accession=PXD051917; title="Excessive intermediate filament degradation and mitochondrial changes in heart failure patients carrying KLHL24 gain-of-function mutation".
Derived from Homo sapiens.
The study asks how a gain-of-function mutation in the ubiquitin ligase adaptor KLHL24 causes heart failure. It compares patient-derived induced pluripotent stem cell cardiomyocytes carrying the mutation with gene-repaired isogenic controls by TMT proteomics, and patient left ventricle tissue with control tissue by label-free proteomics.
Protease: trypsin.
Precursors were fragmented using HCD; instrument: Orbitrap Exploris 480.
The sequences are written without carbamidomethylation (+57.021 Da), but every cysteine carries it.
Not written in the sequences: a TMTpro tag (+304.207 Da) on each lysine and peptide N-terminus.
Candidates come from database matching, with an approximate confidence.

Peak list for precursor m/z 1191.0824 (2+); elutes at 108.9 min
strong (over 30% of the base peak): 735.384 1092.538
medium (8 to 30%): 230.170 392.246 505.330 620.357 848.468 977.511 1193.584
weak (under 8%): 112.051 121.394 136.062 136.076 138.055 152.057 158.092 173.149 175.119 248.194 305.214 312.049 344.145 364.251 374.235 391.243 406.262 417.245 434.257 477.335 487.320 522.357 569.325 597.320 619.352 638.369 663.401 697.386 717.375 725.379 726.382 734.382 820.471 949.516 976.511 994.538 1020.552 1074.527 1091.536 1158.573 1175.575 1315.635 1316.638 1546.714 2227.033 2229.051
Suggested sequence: EYQLNDSAAYYLNDLER
Confidence in the match: 90%
Calculated monoisotopic mass: 2380.1508 Da; Mass error: -0.2 ppm; Matched intensity: 11%; Cleavages seen: 5 of 16; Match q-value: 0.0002; Stretches of unproven order: L4-D14, L15-E16
What each peak is: 136.08 immonium Y; 158.09 y1-NH3+; 175.12 y1+; 305.21 cleaved tag; 406.26 a1+; 417.25 y3+; 434.26 b1+; 569.33 a2+; 597.32 b2+; 697.39 a3+; 725.38 b3+